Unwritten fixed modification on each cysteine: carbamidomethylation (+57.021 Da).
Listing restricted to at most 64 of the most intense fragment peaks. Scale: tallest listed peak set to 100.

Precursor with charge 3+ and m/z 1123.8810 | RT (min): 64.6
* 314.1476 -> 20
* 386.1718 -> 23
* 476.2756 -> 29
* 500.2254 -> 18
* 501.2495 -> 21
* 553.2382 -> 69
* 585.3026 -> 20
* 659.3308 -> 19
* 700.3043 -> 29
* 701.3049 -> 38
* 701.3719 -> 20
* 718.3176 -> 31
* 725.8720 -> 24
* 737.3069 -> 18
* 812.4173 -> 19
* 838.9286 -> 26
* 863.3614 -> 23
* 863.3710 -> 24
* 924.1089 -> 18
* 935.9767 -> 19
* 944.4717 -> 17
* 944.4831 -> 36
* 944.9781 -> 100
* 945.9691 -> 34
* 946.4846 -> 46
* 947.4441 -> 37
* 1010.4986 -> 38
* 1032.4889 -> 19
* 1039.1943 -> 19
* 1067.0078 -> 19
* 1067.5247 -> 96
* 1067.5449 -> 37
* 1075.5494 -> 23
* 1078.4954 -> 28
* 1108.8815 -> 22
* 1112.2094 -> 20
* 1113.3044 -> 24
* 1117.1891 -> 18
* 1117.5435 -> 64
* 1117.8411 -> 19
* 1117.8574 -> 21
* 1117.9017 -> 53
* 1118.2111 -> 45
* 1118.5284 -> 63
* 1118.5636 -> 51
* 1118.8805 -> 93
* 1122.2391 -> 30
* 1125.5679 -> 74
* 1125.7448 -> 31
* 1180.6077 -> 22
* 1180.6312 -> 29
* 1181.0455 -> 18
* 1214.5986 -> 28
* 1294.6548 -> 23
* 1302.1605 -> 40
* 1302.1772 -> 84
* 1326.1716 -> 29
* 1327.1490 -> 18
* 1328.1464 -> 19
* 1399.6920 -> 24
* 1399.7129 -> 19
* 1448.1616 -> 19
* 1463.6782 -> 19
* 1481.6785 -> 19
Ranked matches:
* EQQNAFYEILNMPNLNEEQRN(deam)GFIQ(deam)SLK: unlikely, 35%
* EQQNAFYEILNMPN(deam)LNEEQRN(deam)GFIQSLK: unlikely, 15%
* EQQNAFYEILNMPN(deam)LNEEQRNGFIQ(deam)SLK: unlikely, 10%
* EQQNAFYEILNMPNLNEEQ(deam)RN(deam)GFIQSLK: unlikely, 5%
* another sequence or form: unlikely, 35%
The fragments leave the site open.
Assigned peaks (first sequence):
| m/z | ion |
|---|---|
| 314.1476 | int. QNA |
| 386.1718 | b3 |
| 476.2756 | y4 |
| 553.2382 | b5-H2O |
| 700.3043 | b6-H2O |
| 701.3049 | b6-NH3 |
| 718.3176 | b6 |
| 725.8720 | y12++ |
| 863.3710 | b7-H2O |
| 935.9767 | y16-H2O++ |
| 944.9781 | y16++ |
| 1010.4986 | y17++ |
| 1067.5247 | y18++ |
| 1118.2111 | precursor-NH3+++ |
| 1180.6077 | y20++ |
| 1463.6782 | b12-H2O |
| 1481.6785 | b12 |

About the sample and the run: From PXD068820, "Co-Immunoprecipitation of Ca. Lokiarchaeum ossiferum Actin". Source species: Candidatus Lokiarchaeum ossiferum. Conditions of this sample: material: formaldehyde-crosslinked cell lysate; treatment: IgG beads (control); extract: immunoprecipitation, on-bead digest. Digestion: trypsin. The peptides were measured on timsTOF HT.